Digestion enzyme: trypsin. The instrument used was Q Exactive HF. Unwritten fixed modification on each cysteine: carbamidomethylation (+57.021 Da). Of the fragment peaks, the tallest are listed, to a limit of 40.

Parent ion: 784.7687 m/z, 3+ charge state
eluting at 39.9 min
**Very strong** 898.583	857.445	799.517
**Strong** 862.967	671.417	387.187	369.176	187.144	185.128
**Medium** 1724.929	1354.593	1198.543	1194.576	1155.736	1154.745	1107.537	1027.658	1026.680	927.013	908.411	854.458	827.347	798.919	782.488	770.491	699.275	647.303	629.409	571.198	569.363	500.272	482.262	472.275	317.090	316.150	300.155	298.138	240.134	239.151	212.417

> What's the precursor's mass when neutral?
Using (m/z − 1.00728) × 3, the mass is 2351.284 Da.

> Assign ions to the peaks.
629.41 -> y5, 799.52 -> y7 +GI, 898.58 -> y8 +V, 1026.68 -> y9 +K, 1154.75 -> y10 +Q, 1724.93 -> y15, 862.97 -> y15(2+), 927.01 -> y16(2+) +K, 185.13 -> b2 +AL, 300.16 -> b3 +D, 387.19 -> b4 +S, 500.27 -> b5 +L, 854.46 -> b8 +KPE, 782.49 -> y7-NH3, 569.36 -> y10-NH3(2+), 369.18 -> b4-H2O, 482.26 -> b5-H2O, 472.28 -> a5, 298.14 -> int LDS-H2O, 316.15 -> int LDS, 571.20 -> int PENDD

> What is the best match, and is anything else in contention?
1. ALDSLKPENDDQKVGINIVRK: 0.90
2. SLDALKPENDDQKVGINIVRK: 0.05

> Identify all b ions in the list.
b2, b3, b4, b5 and b8.

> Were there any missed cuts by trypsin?
The enzyme failed to cut after K13 and R20, giving a count of 2.

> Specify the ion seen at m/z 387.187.
The peak at m/z 387.187 is the ion b4, which here means the first 4 residues (ALDS), charge 1+.